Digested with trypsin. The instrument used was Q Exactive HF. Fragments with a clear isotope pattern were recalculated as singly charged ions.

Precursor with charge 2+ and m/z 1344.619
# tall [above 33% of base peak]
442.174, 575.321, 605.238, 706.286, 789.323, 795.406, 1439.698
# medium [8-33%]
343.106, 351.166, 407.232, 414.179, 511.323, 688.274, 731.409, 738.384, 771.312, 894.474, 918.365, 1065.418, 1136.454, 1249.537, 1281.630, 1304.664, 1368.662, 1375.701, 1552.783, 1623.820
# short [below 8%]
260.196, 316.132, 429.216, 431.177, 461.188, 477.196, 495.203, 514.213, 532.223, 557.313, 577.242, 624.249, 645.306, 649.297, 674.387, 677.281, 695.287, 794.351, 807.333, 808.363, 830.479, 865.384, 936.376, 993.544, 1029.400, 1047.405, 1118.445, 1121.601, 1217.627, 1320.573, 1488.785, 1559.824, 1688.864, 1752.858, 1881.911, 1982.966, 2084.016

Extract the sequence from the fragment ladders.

With m/z 1344.619 and charge 2+, the precursor has a neutral mass of 2687.223 Da.

y ions, from the C-terminus, starting at water plus a proton (19.018):
y2 260.196: +241.178 = a gap consistent with K + L/I
y3 407.232: +147.036 = M(+15.99)
y5 575.321: +168.089 = a gap consistent with A + P
y6 738.384: +163.063 = Y
y7 795.406: +57.022 = G
y8 894.474: +99.068 = V
y9 993.544: +99.070 = V
y10 1121.601: +128.057 = Q
y11 1281.630: +160.029 = C(+57.02)
y12 1368.662: +87.032 = S
y13 1439.698: +71.036 = A
y14 1552.783: +113.085 = L/I
y15 1623.820: +71.037 = A
y16 1752.858: +129.038 = E
y17 1881.911: +129.053 = E
y18 1982.966: +101.055 = T
y19 2084.016: +101.050 = T
Step from the last y ion to MH+: 604.21 = a gap, left open

Stepping through the b ions from the N-terminus, beginning from a proton (1.007):
b? 343.106: +342.099 = a gap, left open
b? 442.174: +99.068 = V
b? 605.238: +163.064 = Y
b? 706.286: +101.048 = T
b? 807.333: +101.047 = T
b? 936.376: +129.043 = E
b? 1065.418: +129.042 = E
b? 1136.454: +71.036 = A
b? 1249.537: +113.083 = L/I
b? 1320.573: +71.036 = A

Putting the steps together: [gap 342.099]VYTTEEALASC[Carbamidomethyl]QVVGY[gap 168.089]M[Oxidation][gap 241.178]. This is not a full sequence. L is written for L/I.

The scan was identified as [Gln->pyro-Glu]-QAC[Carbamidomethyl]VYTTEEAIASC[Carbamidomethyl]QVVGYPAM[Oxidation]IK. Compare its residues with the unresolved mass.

[Gln->pyro-Glu]-QAC[Carbamidomethyl] weighs 342.100, for the gap of 342.099.
PA weighs 168.090, for the gap of 168.089.
IK weighs 241.179, for the gap of 241.178.
Whole peptide: calculated 2687.228 Da, measured 2687.223.

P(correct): 0.99
Fragment ions:
- 575.321: y5
- 442.174: b4
- 795.406: y7
- 1439.698: y13
- 605.238: b5
- 706.286: b6
- 789.323: b7-H2O
- 1368.662: y12
- 1136.454: b10
- 918.365: b8-H2O
- 511.323: y5-CH4SO
- 1065.418: b9
- 894.474: y8
- 343.106: b3
- 1552.783: y14
- 1375.701: y13-CH4SO
- 731.409: y7-CH4SO
- 738.384: y6
- 688.274: b6-H2O
- 1281.630: y11
- 1249.537: b11
- 1623.820: y15
- 414.179: a4
- 1304.664: y12-CH4SO
- 407.232: y3
- 1752.858: y16
- 316.132: PAM[Oxidation] internal
- 936.376: b8
- 993.544: y9
- 830.479: y8-CH4SO
- 1118.445: b10-H2O
- 1047.405: b9-H2O
- 1320.573: b12
- 1488.785: y14-CH4SO
- 1881.911: y17
- 429.216: PAM[Oxidation]I internal
- 577.242: a5
- 1559.824: y15-CH4SO
- 1121.601: y10
- 2084.016: y19
- 807.333: b7
- 1217.627: y11-CH4SO
- 674.387: y6-CH4SO
- 1688.864: y16-CH4SO
- 1982.966: y18
- 461.188: TTEE internal
- 260.196: y2
- 431.177: TEEA internal